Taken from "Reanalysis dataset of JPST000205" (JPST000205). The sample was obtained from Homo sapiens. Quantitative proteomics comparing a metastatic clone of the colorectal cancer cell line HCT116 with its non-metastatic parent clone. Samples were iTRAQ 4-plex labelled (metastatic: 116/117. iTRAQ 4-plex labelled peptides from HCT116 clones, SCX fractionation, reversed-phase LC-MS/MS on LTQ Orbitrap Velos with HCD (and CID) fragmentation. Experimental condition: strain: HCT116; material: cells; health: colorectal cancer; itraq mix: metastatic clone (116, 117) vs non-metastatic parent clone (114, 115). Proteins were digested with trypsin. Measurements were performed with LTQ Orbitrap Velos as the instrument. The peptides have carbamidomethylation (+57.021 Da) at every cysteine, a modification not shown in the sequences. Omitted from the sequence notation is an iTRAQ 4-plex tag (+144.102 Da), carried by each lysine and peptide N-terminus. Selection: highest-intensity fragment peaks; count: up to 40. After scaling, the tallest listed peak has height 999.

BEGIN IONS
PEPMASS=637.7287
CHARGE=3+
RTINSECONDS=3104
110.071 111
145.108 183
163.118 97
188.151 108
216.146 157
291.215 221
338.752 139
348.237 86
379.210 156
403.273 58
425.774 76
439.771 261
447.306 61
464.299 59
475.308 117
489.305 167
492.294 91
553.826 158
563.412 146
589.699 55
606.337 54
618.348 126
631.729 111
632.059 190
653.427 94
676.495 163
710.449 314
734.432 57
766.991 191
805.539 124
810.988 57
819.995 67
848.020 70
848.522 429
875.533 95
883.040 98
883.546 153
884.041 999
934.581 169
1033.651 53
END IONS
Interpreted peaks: 848.522 y10^2, 710.449 y8^2, 439.771 b5^2, 291.215 y1, 766.991 y9^2, 632.059 prec-NH3^3, 145.108 intact tag, 934.581 y5, 489.305 b6^2, 676.495 y3, 553.826 b7^2, 216.146 b1, 379.210 b2, 563.412 y2, 338.752 y3^2, 618.348 b8^2, 805.539 y4, 631.729 prec-H2O^3, 188.151 a1, 653.427 y7^2, 492.294 b3, 464.299 a3, 403.273 y4^2, 810.988 b10^2, 606.337 b4, 1033.651 y6
Best hit: AYINKVEELKK [99%]
Modifications: only the fixed ones
Formula: C77[13C]12H151N19[15N]4O22
Calculated monoisotopic mass: 1910.1688 Da
Cleavages seen: 10 of 10
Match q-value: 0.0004
Protein's organism: Homo sapiens
Order taken from the database: none